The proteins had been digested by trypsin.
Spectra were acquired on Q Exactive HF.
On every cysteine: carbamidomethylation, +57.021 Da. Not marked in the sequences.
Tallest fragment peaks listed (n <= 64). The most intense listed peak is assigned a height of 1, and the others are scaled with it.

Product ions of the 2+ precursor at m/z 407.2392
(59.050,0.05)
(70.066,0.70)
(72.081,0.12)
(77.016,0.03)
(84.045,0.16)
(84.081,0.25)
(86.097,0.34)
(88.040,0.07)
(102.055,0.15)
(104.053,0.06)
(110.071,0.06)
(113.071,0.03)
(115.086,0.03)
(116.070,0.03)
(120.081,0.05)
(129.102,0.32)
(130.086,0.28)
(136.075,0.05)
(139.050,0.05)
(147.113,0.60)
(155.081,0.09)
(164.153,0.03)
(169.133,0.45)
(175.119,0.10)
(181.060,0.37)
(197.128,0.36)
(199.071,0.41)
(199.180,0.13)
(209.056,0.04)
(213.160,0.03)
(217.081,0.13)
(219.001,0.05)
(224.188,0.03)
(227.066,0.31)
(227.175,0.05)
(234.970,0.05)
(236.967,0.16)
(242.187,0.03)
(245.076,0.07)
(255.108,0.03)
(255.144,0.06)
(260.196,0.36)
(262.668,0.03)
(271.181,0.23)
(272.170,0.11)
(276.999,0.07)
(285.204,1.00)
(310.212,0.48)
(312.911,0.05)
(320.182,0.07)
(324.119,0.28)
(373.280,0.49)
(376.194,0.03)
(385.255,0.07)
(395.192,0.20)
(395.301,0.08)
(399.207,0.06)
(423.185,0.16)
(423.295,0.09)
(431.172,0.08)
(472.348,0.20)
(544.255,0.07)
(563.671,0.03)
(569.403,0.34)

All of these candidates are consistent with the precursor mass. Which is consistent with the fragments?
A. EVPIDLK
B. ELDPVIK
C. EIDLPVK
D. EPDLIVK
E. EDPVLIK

E, that is, EDPVLIK.

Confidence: 99%
Marked peaks:
147.11  y1
260.20  y2
373.28  y3
472.35  y4
569.40  y5
285.20  y5^2
245.08  b2
129.10  y1-H2O
130.09  y1-NH3
242.19  y2-H2O
227.07  b2-H2O
324.12  b3-H2O
423.19  b4-H2O
102.06  a1
217.08  a2
169.13  internal PV-CO
197.13  internal PV
199.18  internal LI-CO
213.16  internal VL
227.18  internal LI
310.21  internal PVL
423.30  internal PVLI
70.07  Imm-P
72.08  Imm-V
84.05  Imm-E-H2O
84.08  Imm-K-NH3
86.10  Imm-L/I
88.04  Imm-D